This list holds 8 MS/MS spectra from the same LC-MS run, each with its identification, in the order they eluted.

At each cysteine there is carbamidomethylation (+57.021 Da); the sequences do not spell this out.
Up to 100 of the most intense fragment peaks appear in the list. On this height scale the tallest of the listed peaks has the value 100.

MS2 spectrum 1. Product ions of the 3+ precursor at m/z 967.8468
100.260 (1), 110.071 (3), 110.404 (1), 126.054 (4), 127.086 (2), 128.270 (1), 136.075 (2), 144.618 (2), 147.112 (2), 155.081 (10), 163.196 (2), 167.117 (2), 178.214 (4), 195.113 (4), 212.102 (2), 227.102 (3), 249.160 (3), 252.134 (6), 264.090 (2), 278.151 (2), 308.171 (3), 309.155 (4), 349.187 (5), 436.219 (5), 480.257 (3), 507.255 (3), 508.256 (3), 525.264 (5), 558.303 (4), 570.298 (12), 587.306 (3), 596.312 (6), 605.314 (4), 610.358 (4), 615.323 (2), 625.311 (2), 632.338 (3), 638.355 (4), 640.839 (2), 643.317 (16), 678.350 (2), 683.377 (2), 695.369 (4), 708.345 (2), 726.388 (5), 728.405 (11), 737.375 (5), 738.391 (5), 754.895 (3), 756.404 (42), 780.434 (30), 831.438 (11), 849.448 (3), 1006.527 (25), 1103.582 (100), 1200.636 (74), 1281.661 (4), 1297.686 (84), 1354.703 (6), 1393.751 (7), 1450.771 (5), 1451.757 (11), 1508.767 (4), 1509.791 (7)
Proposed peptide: YITAHGLPPTASALGPGPPPPEPLPGSGPR (fairly confident)
Error: +0.0 ppm
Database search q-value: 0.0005
Peak identities:
- y6+, 570.298
- y7+, 683.377
- y8+, 780.434
- y10+, 1006.527
- y11+, 1103.582
- y12+, 1200.636
- y13+, 1297.686
- y14+, 1354.703
- y15+, 1451.757
- y15++, 726.388
- y16+, 1508.767
- y16++, 754.895
- b6+, 643.317
- b7+, 756.404
- b12++, 605.314
- b13++, 640.839
- b14+, 1393.751
- b15+, 1450.771
- b6-H2O+, 625.311
- b7-H2O+, 738.391
- b12-H2O++, 596.312
- a2+, 249.160
- a6+, 615.323
- a7+, 728.405
- int(GP-CO), 127.086
- int(GP), 155.081
- int(PP-CO), 167.117
- int(PP), 195.113
- int(GPG), 212.102
- int(PE), 227.102
- int(PGP), 252.134
- int(HGL), 308.171
- int(GPGP), 309.155
- int(PGPP), 349.187
- int(PPTASA), 525.264
- imm(H), 110.071
- imm(Y), 136.075

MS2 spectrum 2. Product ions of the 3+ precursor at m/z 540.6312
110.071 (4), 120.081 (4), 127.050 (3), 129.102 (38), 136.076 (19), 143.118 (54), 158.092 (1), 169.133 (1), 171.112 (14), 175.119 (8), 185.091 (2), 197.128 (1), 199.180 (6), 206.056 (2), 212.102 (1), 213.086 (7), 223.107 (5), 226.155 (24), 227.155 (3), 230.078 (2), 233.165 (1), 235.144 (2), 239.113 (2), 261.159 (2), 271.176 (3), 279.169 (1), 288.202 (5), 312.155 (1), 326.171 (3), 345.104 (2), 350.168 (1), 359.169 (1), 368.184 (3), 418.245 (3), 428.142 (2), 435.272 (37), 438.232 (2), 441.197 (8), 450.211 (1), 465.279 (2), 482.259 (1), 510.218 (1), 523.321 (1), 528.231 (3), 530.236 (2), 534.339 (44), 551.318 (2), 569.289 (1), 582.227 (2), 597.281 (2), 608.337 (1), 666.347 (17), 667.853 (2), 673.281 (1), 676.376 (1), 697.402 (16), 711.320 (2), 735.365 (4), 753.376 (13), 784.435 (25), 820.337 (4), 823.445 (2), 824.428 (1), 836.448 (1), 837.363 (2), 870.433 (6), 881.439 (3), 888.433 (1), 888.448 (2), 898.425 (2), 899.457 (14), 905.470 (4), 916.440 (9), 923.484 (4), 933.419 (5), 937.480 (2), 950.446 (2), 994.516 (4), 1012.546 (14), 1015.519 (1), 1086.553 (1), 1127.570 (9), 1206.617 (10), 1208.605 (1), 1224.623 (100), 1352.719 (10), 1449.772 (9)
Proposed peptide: AVPKPDLDSYVFLR (confident)
Error: -0.1 ppm
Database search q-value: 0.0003
Peak identities:
- y1+, 175.119
- y2+, 288.202
- y3+, 435.272
- y4+, 534.339
- y5+, 697.402
- y6+, 784.435
- y7+, 899.457
- y8+, 1012.546
- y9+, 1127.570
- y10+, 1224.623
- y11+, 1352.719
- y12+, 1449.772
- b2+, 171.112
- b6+, 608.337
- b8+, 836.448
- b9+, 923.484
- b10+, 1086.553
- y1-NH3+, 158.092
- y2-NH3+, 271.176
- y3-NH3+, 418.245
- y10-H2O+, 1206.617
- y11-H2O++, 667.853
- b9-H2O+, 905.470
- a2+, 143.118
- int(VP-CO), 169.133
- int(PD-CO), 185.091
- int(VP), 197.128
- int(PD), 213.086
- int(PK), 226.155
- int(FL-CO), 233.165
- int(FL), 261.159
- int(PDL), 326.171
- int(SYV), 350.168
- int(PKPD), 438.232
- int(PDLD), 441.197
- int(PDLDS), 528.231
- int(PKPDL), 551.318
- int(PKPDLD), 666.347
- imm(F), 120.081
- imm(Y), 136.076

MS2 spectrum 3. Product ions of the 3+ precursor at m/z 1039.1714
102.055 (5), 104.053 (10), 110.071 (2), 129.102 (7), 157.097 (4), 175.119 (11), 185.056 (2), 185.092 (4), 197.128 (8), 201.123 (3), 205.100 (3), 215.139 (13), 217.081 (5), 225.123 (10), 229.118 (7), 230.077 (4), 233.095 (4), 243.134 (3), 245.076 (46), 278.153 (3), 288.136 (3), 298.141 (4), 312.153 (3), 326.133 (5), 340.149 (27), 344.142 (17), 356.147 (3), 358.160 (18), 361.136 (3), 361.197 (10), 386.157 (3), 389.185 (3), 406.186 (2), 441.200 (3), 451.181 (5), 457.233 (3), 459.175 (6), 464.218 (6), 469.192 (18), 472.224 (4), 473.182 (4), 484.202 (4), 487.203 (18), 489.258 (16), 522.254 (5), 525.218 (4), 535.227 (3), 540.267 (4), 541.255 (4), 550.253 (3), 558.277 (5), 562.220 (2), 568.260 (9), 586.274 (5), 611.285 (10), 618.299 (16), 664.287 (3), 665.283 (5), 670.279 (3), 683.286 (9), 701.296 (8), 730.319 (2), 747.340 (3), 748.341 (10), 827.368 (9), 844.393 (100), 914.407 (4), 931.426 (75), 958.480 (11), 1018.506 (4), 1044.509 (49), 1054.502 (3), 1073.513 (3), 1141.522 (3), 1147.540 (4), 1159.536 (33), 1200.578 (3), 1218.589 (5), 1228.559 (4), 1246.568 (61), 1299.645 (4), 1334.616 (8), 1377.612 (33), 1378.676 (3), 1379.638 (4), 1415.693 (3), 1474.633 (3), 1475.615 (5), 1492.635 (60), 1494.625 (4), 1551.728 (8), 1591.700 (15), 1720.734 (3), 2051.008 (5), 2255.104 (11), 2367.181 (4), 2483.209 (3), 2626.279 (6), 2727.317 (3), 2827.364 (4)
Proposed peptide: GVMTTGSDIGFSVIQAHDVQNPLHFGEMK (confident)
Error: +0.7 ppm
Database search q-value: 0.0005
Peak identities:
- y2+, 278.153
- y4+, 464.218
- y5+, 611.285
- y6+, 748.341
- y8+, 958.480
- y10+, 1200.578
- y11+, 1299.645
- y13+, 1551.728
- y21+, 2367.181
- y24+, 2626.279
- y25+, 2727.317
- b2+, 157.097
- b3+, 288.136
- b4+, 389.185
- b22+, 2255.104
- y9-H2O+, 1054.502
- b5-H2O+, 472.224
- b9-H2O+, 844.393
- a2+, 129.102
- int(TGSD), 361.136
- imm(E), 102.055
- imm(M), 104.053
- imm(H), 110.071

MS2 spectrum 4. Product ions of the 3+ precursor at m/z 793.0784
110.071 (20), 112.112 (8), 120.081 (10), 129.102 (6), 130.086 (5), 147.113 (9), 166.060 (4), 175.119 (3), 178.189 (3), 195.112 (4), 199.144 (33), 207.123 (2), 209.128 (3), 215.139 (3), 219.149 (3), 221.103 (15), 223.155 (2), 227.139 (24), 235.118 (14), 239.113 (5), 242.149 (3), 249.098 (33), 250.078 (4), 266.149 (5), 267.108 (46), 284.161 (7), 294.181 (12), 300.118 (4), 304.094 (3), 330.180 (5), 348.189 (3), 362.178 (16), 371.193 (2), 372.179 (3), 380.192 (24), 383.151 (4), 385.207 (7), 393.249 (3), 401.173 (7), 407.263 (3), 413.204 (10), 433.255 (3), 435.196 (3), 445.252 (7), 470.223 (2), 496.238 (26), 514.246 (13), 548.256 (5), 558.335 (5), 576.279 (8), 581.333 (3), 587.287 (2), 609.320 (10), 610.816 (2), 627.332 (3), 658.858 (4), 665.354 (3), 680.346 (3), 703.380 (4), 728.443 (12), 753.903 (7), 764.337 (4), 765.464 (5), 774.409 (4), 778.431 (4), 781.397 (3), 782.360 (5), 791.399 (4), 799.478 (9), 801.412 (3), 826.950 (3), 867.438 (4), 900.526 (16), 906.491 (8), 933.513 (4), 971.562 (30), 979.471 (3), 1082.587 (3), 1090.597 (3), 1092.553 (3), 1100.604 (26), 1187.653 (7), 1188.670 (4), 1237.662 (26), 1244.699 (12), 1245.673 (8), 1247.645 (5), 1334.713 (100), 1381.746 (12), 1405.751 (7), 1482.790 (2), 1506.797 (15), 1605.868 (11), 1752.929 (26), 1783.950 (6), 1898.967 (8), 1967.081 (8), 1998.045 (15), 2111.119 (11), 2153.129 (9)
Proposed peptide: EHLVDMGITHGPAIQIEELFK (confident)
Error: -0.6 ppm
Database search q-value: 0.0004
Peak identities:
- y1+, 147.113
- y2+, 294.181
- y3+, 407.263
- y5+, 665.354
- y6+, 778.431
- y7+, 906.491
- y9+, 1090.597
- y10+, 1187.653
- y11+, 1244.699
- y12+, 1381.746
- y13+, 1482.790
- y15++, 826.950
- y16+, 1783.950
- y17+, 1898.967
- y18+, 1998.045
- y19+, 2111.119
- b2+, 267.108
- b3+, 380.192
- b7+, 782.360
- y1-H2O+, 129.102
- y1-NH3+, 130.086
- b2-H2O+, 249.098
- b3-H2O+, 362.178
- b5-H2O+, 576.279
- b7-H2O+, 764.337
- b15-H2O++, 791.399
- a2+, 239.113
- int(DMG), 304.094
- int(QIE), 371.193
- int(IEE), 372.179
- imm(H), 110.071
- imm(F), 120.081

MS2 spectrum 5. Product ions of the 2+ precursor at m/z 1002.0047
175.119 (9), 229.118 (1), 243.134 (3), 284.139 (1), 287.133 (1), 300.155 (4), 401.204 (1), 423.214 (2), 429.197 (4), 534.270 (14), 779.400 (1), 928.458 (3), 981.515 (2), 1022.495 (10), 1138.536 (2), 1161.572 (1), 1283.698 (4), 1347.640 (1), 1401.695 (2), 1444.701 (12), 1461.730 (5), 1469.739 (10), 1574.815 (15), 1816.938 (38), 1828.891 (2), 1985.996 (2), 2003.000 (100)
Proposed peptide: ADLELPWRPLYDMVER (fairly confident)
Error: -1.7 ppm
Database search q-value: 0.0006
Peak identities:
- y1+, 175.119
- y4+, 534.270
- y8+, 1022.495
- y11+, 1461.730
- y12+, 1574.815
- y14+, 1816.938
- b3+, 300.155
- b4+, 429.197
- b8+, 981.515
- b12+, 1469.739
- b15+, 1828.891
- y2-NH3+, 287.133
- y9-NH3+, 1161.572
- y10-NH3+, 1347.640
- y11-NH3+, 1444.701
- y12-NH3++, 779.400
- a4+, 401.204
- p+, 2003.000
- int(DL), 229.118
- int(LE), 243.134
- int(PW), 284.139

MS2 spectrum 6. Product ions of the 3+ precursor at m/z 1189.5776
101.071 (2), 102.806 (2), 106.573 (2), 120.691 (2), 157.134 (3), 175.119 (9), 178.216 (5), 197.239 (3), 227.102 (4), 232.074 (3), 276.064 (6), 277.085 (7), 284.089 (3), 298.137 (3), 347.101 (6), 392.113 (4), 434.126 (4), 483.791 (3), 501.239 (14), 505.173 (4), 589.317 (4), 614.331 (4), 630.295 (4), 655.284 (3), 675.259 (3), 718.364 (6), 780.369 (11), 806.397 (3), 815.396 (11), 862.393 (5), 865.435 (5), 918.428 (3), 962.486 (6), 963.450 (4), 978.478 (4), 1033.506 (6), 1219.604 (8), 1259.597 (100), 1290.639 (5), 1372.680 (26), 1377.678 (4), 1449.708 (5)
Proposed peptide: ALQNSEHPTLQASACDALSSILPEAFSNLPNDR (fairly confident)
Error: +0.1 ppm
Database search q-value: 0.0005
Peak identities:
- y1+, 175.119
- y4+, 501.239
- y5+, 614.331
- y7+, 815.396
- y8+, 962.486
- y9+, 1033.506
- y11+, 1259.597
- y11++, 630.295
- y12+, 1372.680
- b7+, 780.369
- b9+, 978.478
- b11+, 1219.604
- b12+, 1290.639
- b13+, 1377.678
- b16++, 862.393
- a2+, 157.134
- int(PE), 227.102
- int(AC), 232.074
- int(CD), 276.064
- int(PEA), 298.137
- int(ACD), 347.101
- imm(Q), 101.071

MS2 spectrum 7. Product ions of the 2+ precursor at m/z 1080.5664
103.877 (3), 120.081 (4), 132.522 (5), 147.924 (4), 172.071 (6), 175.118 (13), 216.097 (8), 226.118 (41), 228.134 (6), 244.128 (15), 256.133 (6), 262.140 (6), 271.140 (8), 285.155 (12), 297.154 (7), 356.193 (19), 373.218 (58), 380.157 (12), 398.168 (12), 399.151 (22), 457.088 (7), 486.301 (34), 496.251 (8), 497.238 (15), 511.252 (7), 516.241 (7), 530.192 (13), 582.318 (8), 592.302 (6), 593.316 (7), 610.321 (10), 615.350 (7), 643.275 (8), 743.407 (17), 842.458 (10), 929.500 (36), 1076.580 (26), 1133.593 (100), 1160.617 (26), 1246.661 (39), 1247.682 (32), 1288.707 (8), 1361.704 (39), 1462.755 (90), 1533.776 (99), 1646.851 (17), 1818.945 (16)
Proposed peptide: GSVVGNLATDLGFSVQELPTR (confident)
Error: -1.9 ppm
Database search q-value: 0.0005
Peak identities:
- y1+, 175.118
- y3+, 373.218
- y4+, 486.301
- y5+, 615.350
- y6+, 743.407
- y7+, 842.458
- y8+, 929.500
- y9+, 1076.580
- y10+, 1133.593
- y11+, 1246.661
- y12+, 1361.704
- y13+, 1462.755
- y14+, 1533.776
- y15+, 1646.851
- b3+, 244.128
- y3-NH3+, 356.193
- b3-H2O+, 226.118
- b6-H2O+, 496.251
- b6-NH3+, 497.238
- b7-NH3+, 610.321
- int(GN), 172.071
- int(NL), 228.134
- int(VGN), 271.140
- int(GNL), 285.155
- imm(F), 120.081

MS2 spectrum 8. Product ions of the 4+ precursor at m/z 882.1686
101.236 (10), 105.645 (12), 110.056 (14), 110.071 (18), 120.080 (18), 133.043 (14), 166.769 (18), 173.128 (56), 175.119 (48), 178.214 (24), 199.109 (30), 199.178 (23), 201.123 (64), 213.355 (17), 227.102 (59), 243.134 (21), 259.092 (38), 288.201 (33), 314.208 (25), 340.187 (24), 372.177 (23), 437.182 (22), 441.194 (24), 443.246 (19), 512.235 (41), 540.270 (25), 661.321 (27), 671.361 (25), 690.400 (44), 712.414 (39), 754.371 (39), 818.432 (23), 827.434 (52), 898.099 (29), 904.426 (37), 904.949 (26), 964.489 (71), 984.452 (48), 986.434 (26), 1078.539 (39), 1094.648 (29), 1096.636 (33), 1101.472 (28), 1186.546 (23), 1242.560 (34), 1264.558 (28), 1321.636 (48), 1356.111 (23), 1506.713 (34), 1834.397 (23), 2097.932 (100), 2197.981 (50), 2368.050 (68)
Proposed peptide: SLIEEVFPEIGDVMCNSVNAGWNHDSTHVIR (fairly confident)
Error: +0.0 ppm
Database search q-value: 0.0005
Peak identities:
- y1+, 175.119
- y2+, 288.201
- y6+, 712.414
- y7+, 827.434
- y8+, 964.489
- y9+, 1078.539
- y11+, 1321.636
- y11++, 661.321
- y13+, 1506.713
- y18+, 2097.932
- b2+, 201.123
- b3+, 314.208
- b4+, 443.246
- b6+, 671.361
- b7+, 818.432
- a2+, 173.128
- int(PE-CO), 199.109
- int(PE), 227.102
- int(IE), 243.134
- int(EE), 259.092
- int(PEI), 340.187
- int(IEE), 372.177
- int(PEIGD), 512.235
- imm(H), 110.071
- imm(F), 120.080
- imm(C(cam)), 133.043

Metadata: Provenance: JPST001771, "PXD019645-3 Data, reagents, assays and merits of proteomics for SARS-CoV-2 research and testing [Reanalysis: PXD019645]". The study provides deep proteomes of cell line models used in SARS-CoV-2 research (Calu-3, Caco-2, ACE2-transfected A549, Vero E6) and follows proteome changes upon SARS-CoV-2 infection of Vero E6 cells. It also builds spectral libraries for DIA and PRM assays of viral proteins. Cell lysates digested, peptides fractionated into many fractions (possibly stable isotope labelled), analysed by LC-MS/MS on an Orbitrap Fusion Lumos; reanalysed with MaxQuant. Recorded for this sample: material: cells. The protease here was trypsin. Spectra were acquired on Orbitrap Fusion Lumos.